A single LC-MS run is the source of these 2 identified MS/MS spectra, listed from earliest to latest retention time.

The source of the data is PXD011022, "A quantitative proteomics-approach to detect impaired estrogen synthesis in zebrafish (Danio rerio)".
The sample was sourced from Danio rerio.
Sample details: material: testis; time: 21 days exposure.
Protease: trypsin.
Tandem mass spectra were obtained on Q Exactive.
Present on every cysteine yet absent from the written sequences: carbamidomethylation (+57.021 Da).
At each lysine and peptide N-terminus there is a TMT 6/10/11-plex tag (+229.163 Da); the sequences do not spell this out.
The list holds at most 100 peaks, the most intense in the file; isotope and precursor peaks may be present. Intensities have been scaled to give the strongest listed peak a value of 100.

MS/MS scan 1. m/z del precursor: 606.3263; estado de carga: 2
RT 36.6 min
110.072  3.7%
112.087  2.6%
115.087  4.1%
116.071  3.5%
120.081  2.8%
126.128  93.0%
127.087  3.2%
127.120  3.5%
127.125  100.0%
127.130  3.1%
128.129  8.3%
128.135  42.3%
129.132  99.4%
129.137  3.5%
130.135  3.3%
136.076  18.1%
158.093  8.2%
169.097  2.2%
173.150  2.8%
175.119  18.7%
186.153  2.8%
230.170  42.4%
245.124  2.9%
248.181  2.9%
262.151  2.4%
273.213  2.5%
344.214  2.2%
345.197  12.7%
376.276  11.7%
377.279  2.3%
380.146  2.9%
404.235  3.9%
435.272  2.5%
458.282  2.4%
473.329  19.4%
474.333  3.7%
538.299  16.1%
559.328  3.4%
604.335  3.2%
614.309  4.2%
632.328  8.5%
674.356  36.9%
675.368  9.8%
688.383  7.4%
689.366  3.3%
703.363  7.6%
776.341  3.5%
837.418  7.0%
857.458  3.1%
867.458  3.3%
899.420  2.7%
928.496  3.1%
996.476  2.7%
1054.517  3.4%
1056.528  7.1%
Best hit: DLTDYLSR - very high
Modified residues: only the fixed ones
Precursor error: -1.3 ppm
Share of listed intensity explained: 79%
Order taken from the database: none
Peak labels: 127.125 [tag reporter], 129.132 [tag reporter], 126.128 [tag reporter], 230.170 [cleaved tag], 128.135 [tag reporter], 674.356 [b4], 175.119 [y1], 136.076 [immonium Y], 538.299 [y4], 345.197 [b1], 128.129 [tag reporter], 158.093 [y1-NH3], 837.418 [b5], 127.120 [tag reporter], 129.137 [tag reporter], 559.328 [b3], 867.458 [y7], 130.135 [tag reporter], 127.130 [tag reporter], 245.124 [y2-NH3], 380.146 [int. TDY], 112.087 [immonium R-NH3], 458.282 [b2], 262.151 [y2]

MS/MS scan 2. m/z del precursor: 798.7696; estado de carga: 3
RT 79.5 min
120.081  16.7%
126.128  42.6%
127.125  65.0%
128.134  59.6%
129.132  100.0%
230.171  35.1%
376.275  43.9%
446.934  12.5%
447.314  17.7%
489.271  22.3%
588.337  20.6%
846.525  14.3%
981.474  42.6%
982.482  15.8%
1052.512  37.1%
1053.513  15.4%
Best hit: MGAVFMDAPVSGGVGAASLAK - high
Modified residues: only the fixed ones
Precursor error: +0.7 ppm
Share of listed intensity explained: 98%
Order taken from the database: M1-A3, F5-D7, P9-V14, G15-L19
Peak labels: 129.132 [tag reporter], 127.125 [tag reporter], 128.134 [tag reporter], 376.275 [y1], 981.474 [b7], 126.128 [tag reporter], 1052.512 [b8], 230.171 [cleaved tag], 489.271 [b3], 588.337 [b4], 447.314 [y2], 120.081 [immonium F], 982.482 [b7 isotope], 1053.513 [b8 isotope], 846.525 [y7]